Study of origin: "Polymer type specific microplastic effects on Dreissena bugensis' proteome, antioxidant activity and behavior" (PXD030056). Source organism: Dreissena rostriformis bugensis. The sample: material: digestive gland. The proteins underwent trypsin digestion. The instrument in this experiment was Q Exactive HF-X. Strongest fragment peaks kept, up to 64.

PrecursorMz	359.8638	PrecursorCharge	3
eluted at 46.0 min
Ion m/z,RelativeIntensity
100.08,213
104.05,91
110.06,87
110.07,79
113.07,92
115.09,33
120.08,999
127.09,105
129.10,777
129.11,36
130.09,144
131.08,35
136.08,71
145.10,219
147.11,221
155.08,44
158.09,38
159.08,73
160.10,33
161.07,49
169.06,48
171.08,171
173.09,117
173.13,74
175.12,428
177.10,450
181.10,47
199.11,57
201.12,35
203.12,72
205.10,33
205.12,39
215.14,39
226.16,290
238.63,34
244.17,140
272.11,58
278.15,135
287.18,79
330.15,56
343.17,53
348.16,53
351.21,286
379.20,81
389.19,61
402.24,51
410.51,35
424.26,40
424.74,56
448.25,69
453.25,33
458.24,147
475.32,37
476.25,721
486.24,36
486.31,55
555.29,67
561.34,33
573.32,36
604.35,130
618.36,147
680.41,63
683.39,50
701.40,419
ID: ATGFPKPTMK, 0.99
Calculated monoisotopic mass: 1076.5689 Da
Explained intensity: 68%
Bond coverage: 8 of 9
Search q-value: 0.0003
Source protein: Ig-like domain-containing protein (DPMN_056128, A0A9D4CT25)
Observed mass: 1076.570 Da
Fragment ions:
| m/z | ion |
|---|---|
| 120.08 | Imm-F |
| 129.10 | y1-H2O |
| 476.25 | y4 |
| 177.10 | internal-GF-CO |
| 701.40 | y6 |
| 226.16 | internal-PK |
| 351.21 | y6 2+ |
| 147.11 | y1 |
| 145.10 | a2 |
| 458.24 | y4-H2O |
| 130.09 | y1-NH3 |
| 278.15 | y2 |
| 604.35 | y5 |
| 173.09 | b2 |
| 104.05 | Imm-M |
| 379.20 | y3 |
| 159.08 | internal-TG |
| 555.29 | internal-PKPTM |
| 199.11 | internal-PT |
| 424.74 | y7 2+ |
| 330.15 | internal-PTM |
| 683.39 | y6-H2O |
| 181.10 | y3-H2O 2+ |
| 155.08 | b2-H2O |
| 424.26 | internal-PKPT |
| 131.08 | internal-TG-CO |
| 238.63 | y4 2+ |
| 205.10 | internal-GF |
| 453.25 | y8 2+ |